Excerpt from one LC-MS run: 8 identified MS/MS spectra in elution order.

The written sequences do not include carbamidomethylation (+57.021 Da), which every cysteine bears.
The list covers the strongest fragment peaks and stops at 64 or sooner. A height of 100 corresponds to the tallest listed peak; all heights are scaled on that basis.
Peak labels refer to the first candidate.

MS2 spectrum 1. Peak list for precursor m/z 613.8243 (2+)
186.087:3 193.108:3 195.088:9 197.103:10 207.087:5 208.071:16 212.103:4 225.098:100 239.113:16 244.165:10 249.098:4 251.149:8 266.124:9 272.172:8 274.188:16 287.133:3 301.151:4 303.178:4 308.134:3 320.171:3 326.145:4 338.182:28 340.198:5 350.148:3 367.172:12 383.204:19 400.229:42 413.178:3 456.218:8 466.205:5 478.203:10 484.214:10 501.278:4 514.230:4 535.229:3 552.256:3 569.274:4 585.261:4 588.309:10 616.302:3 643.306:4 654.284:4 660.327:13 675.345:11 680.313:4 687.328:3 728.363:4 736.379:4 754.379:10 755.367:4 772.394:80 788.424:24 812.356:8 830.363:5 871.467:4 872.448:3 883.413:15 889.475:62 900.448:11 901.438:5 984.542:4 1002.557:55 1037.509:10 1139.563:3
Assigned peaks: 197.10 [a2], 207.09 [b2-18], 225.10 [b2], 251.15 [internal-HL], 274.19 [y2], 320.17 [b3-18], 338.18 [b3], 643.31 [y5-17], 660.33 [y5], 788.42 [y6], 871.47 [y7-18], 872.45 [y7-17], 889.48 [y7], 984.54 [y8-18], 1002.56 [y8]
Leading candidate: SHLTKQEEVR
Confidence: highly likely, 90%
Could also be: none close
Mass error: -6.1 ppm; Order taken from the database: S1-H2, Q6-E8, V9-R10

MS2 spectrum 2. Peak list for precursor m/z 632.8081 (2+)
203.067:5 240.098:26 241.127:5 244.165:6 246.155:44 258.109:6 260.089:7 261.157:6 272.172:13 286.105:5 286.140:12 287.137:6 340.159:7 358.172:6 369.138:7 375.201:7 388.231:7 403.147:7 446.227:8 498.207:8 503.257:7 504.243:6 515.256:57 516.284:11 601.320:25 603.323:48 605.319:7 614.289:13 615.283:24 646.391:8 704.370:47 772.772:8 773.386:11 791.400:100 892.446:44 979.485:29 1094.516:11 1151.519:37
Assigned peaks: 203.07 [internal-DS], 246.16 [y2], 260.09 [internal-GDS], 286.14 [b3], 287.14 [internal-SQA], 358.17 [internal-SQAA], 388.23 [y4], 516.28 [y5], 603.32 [y6], 704.37 [y7], 773.39 [y8-18], 791.40 [y8], 892.45 [y9], 979.49 [y10], 1094.52 [y11], 1151.52 [y12]
Leading candidate: LGDSTSTSQAAAR
Confidence: almost certain, 99%
Could also be: none close
Mass error: -3.1 ppm; Order taken from the database: A12-R13

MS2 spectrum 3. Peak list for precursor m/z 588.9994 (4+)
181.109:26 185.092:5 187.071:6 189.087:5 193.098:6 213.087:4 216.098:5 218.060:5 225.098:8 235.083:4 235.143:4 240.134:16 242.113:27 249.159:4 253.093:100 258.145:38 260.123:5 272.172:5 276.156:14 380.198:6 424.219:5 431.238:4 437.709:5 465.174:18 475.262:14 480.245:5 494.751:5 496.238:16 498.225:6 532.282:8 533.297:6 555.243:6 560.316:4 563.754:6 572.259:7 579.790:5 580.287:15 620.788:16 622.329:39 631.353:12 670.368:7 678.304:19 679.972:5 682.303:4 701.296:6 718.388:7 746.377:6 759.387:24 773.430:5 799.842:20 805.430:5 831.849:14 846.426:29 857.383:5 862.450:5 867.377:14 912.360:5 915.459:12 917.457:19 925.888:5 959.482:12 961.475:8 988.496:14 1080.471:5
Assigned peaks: 225.10 [a2], 235.08 [b2-18], 253.09 [b2], 258.15 [y2-18], 276.16 [y2], 465.17 [b4], 496.24 [y4], 555.24 [b9-17^2], 563.75 [b9^2], 682.30 [y6], 759.39 [internal-PDAYRR], 912.36 [y8]
Leading candidate: HDPDAYRRDM(+15.99)PADDGEGYEK
Confidence: highly likely, 90%
Could also be: none close
Mass error: -1.2 ppm; Order taken from the database: H1-D2, P3-D4, A5-D9, M10-A12, G15-E16, G17-Y18, E19-K20

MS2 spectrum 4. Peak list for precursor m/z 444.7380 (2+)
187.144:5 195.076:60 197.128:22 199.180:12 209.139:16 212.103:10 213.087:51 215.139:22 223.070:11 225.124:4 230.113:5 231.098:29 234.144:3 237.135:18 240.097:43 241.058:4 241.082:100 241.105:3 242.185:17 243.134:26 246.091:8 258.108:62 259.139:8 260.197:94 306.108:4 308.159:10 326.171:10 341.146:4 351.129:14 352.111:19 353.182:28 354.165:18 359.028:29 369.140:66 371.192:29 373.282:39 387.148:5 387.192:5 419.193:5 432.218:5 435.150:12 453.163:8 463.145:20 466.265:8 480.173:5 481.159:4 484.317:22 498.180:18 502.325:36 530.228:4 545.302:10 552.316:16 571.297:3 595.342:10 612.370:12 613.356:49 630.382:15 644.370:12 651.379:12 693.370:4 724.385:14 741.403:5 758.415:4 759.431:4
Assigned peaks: 215.14 [internal-EL-28], 225.12 [internal-EL-18], 230.11 [internal-EQ-28], 231.10 [a2], 240.10 [internal-EQ-18], 241.08 [b2-18], 242.19 [y2-18], 243.13 [internal-EL], 258.11 [internal-EQ], 260.20 [y2], 353.18 [internal-QEL-18], 369.14 [b3-18], 371.19 [internal-QEL], 373.28 [y3], 387.15 [b3], 484.32 [y4-18], 498.18 [b4-18], 502.33 [y4], 612.37 [y5-18], 613.36 [y5-17], 630.38 [y5], 759.43 [y6]
Leading candidate: EEQELLK
Confidence: almost certain, 99%
Could also be: none close
Mass error: +1.6 ppm; Order taken from the database: L6-K7

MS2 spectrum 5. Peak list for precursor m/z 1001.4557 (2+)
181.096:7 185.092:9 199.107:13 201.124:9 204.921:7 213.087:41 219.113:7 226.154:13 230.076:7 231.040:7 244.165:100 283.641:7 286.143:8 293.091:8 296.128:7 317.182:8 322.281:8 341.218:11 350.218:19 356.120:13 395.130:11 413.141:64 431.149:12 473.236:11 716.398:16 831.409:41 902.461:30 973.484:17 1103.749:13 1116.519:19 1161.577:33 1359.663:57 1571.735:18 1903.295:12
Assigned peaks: 181.10 [internal-PT-18], 185.09 [internal-SP], 199.11 [internal-PT], 213.09 [internal-PD], 226.15 [y2-18], 230.08 [internal-GGD], 244.17 [y2], 413.14 [b6-18], 431.15 [b6], 716.40 [y7], 831.41 [y8], 902.46 [y9], 973.48 [y10], 1161.58 [y12], 1359.66 [y14], 1571.74 [y16]
Leading candidate: GGGDGSPDPTSTAADASTNVPK
Confidence: highly likely, 90%
Could also be: none close
Mass error: +2.3 ppm; Order taken from the database: G1-S6, P7-D8, P9-T10, S11-T12, A16-V20, P21-K22

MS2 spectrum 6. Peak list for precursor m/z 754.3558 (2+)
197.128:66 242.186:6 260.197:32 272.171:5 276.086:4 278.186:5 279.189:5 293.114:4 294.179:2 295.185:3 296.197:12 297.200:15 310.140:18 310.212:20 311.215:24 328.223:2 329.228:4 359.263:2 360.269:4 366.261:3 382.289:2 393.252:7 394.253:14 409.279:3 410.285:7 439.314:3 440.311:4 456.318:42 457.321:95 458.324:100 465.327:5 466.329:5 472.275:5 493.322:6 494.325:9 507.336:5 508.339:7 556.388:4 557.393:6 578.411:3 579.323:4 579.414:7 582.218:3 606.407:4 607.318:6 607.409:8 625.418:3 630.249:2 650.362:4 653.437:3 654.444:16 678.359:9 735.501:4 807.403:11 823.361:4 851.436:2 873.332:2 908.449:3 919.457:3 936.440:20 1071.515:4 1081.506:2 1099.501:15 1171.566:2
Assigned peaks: 293.11 [y2-17], 310.14 [y2], 579.32 [a5], 607.32 [b5], 650.36 [a6], 678.36 [b6], 807.40 [b7], 908.45 [a8], 936.44 [b8], 1071.52 [a9], 1081.51 [b9-18], 1099.50 [b9]
Leading candidate: LLQDHAEEYVYQ
Confidence: highly likely, 90%
Could also be: none close
Mass error: -1.3 ppm; Order taken from the database: L1-H5, Y11-Q12

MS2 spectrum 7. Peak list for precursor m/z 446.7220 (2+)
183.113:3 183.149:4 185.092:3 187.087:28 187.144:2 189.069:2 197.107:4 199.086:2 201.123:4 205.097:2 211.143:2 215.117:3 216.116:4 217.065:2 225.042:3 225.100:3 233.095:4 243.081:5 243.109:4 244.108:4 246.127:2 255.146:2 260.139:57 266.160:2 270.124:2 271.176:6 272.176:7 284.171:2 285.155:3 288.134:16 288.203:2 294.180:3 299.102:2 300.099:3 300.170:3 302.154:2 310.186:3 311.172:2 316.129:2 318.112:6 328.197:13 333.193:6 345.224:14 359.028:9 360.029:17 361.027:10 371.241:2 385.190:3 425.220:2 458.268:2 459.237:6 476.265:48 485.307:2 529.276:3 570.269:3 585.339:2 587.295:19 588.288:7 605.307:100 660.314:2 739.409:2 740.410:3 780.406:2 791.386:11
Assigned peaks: 189.07 [internal-MG], 260.14 [a2], 270.12 [b2-18], 271.18 [y2-17], 288.13 [b2], 288.20 [y2], 300.10 [internal-EMG-18], 302.15 [internal-MGL], 316.13 [internal-WE], 318.11 [internal-EMG], 328.20 [y3-17], 345.22 [y3], 459.24 [y4-17], 476.27 [y4], 587.30 [y5-18], 605.31 [y5], 791.39 [y6]
Leading candidate: TWEMGLR
Confidence: almost certain, 99%
Could also be: none close
Mass error: +2.4 ppm; Order taken from the database: L6-R7

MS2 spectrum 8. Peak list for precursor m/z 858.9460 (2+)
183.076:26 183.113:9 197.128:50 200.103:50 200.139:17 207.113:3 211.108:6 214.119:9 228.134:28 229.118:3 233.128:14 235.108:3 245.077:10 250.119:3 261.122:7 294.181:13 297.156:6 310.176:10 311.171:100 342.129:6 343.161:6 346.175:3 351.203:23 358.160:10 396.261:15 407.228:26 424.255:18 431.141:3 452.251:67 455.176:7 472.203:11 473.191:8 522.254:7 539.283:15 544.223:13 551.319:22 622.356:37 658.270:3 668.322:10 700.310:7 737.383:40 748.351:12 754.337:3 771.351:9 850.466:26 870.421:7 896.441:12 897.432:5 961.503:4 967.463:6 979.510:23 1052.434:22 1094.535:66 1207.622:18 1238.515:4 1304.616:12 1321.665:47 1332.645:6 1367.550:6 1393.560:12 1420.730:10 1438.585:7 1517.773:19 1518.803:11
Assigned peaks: 183.08 [b2-17], 197.13 [internal-PV], 200.10 [b2], 200.14 [internal-NI-28], 214.12 [internal-VN], 228.13 [internal-NI], 229.12 [internal-ID], 245.08 [internal-DE], 294.18 [y2], 297.16 [b3], 311.17 [internal-PVN], 343.16 [internal-NID], 351.20 [y3], 358.16 [internal-IDE], 424.26 [internal-PVNI], 452.25 [y4], 472.20 [internal-NIDE], 473.19 [internal-DEID], 539.28 [internal-PVNID], 551.32 [y5], 622.36 [y6], 668.32 [internal-PVNIDE], 737.38 [y7], 850.47 [y8], 961.50 [y9-18], 979.51 [y9], 1094.54 [y10], 1207.62 [y11], 1321.67 [y12], 1420.73 [y13], 1517.77 [y14]
Leading candidate: AQPVNIDEIDAVTGFK
Confidence: almost certain, 99%
Could also be: none close
Mass error: +2.6 ppm; Order taken from the database: A1-Q2, F15-K16

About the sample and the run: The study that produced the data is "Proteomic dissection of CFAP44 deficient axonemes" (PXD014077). Organism: Leishmania mexicana MHOM/GT/2001/U1103. Sample conditions: strain: MHOM/GT/2001/U1103 Cas9 T7; material: flagellar skeletons (axonemes) of promastigotes; genotype: parental (Cas9 T7); extract: detergent- and salt-insoluble flagellar skeleton fraction. Digestion protease: trypsin. Mass spectrometer Q Exactive, fragmentation HCD.